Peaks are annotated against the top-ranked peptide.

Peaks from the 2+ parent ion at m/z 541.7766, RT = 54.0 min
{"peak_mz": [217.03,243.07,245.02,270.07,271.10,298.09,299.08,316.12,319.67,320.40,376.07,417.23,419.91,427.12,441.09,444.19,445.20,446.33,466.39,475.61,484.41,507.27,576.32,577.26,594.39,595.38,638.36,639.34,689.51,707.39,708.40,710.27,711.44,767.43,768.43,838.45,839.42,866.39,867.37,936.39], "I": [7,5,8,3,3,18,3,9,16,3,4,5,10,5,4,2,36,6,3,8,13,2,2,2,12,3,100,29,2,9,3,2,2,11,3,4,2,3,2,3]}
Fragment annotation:
217.03	y2 +PT
444.19	y4 +AR
271.10	y5++ +P
638.36	y6 +P
319.67	y6++
767.43	y7 +E
484.41	y9++ +SI
316.12	b3 +DSI
445.20	b4 +E
639.34	b6 +PP
710.27	b7 +A
866.39	b8 +R
298.09	b3-H2O
427.12	b4-H2O
417.23	a4
838.45	a8
446.33	b4 iso1
768.43	y7 iso1
867.37	b8 iso1
Possible identities:
#1 DSIEPPARPT (firm)
Modifications: none
Formula: C46H75N13O17
Mass error: -1.6 ppm
Neutral mass: 1081.539 Da

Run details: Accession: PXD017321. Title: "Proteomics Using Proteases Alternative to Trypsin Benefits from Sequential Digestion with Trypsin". Sample from Schizosaccharomyces pombe OY26. Recorded for this sample: strain: oy26; material: whole cell lysate; extract: in-gel digest with AspN. The protease used was Asp-N. Mass spectrometer: LTQ Orbitrap Elite. Fragmentation method: CID. Low-resolution MS/MS; allow 0.5 m/z on fragment masses.